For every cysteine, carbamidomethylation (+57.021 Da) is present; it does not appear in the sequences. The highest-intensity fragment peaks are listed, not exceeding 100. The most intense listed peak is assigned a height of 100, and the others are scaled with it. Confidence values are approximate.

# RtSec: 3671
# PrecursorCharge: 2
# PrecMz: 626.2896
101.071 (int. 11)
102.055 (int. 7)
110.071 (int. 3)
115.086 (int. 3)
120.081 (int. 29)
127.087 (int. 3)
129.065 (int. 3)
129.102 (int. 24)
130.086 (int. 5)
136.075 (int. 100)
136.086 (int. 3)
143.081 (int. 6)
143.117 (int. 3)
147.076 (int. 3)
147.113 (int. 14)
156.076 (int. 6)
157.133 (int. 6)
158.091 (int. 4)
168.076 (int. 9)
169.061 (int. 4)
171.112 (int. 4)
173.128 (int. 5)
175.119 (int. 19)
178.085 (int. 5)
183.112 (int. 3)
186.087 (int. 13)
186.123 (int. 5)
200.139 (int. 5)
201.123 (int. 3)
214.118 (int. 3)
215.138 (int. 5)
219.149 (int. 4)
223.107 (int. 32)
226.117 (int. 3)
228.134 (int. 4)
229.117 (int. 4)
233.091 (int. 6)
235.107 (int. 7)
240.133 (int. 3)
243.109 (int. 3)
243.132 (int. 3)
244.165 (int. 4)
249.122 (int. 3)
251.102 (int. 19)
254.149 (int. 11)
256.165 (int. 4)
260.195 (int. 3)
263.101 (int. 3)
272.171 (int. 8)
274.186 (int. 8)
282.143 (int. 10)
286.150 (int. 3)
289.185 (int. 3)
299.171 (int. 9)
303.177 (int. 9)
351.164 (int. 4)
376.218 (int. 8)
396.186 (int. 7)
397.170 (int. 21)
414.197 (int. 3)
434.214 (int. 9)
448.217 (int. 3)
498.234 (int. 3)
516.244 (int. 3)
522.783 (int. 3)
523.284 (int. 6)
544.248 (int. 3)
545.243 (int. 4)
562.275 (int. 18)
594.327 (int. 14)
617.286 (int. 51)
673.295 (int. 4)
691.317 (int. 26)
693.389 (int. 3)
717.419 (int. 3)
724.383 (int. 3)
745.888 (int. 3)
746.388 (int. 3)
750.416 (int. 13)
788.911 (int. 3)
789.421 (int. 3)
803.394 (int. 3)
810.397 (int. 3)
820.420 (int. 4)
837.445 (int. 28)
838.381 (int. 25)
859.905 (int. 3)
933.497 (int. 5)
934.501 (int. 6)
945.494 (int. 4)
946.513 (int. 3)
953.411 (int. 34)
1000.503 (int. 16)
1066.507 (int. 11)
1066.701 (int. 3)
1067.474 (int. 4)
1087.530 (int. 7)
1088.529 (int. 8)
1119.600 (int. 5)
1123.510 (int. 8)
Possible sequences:
#1 QGIDFEQMQR | 0.90
PTMs: none
Chemical formula: C52H82N16O18S
Calculated monoisotopic mass: 1250.5714 Da
Share of listed intensity explained: 39%
Cleavages seen: 9 of 9
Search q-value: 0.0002
From protein: Protein kinase domain-containing protein (Mp_4g16690, A0AAF6BAL1)
Location: 289-298
Species: Marchantia polymorpha
Observed mass: 1250.565 Da
Residues the ladder does not order: none
Matched peaks:
- 101.071: a1
- 102.055: E immonium
- 120.081: F immonium
- 158.091: a2
- 168.076: b2-H2O
- 169.061: b2-NH3
- 175.119: y1
- 186.087: b2
- 282.143: b3-NH3
- 286.150: y2-NH3
- 299.171: b3
- 303.177: y2
- 396.186: b4-H2O
- 397.170: b4-NH3
- 414.197: b4
- 434.214: y3
- 545.243: y4-NH3
- 562.275: y4
- 617.286: prec-H2O^2+
- 691.317: y5
- 838.381: y6
- 953.411: y7
- 1066.507: y8
- 1123.510: y9

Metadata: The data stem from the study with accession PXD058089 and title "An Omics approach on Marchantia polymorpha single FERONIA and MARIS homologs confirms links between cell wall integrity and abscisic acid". The sample comes from Marchantia polymorpha. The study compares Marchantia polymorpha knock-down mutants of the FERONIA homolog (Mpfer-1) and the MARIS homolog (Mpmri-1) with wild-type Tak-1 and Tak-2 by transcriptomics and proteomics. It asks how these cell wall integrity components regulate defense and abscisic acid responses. The proteins underwent trypsin digestion. These are HCD spectra acquired on Q Exactive Plus.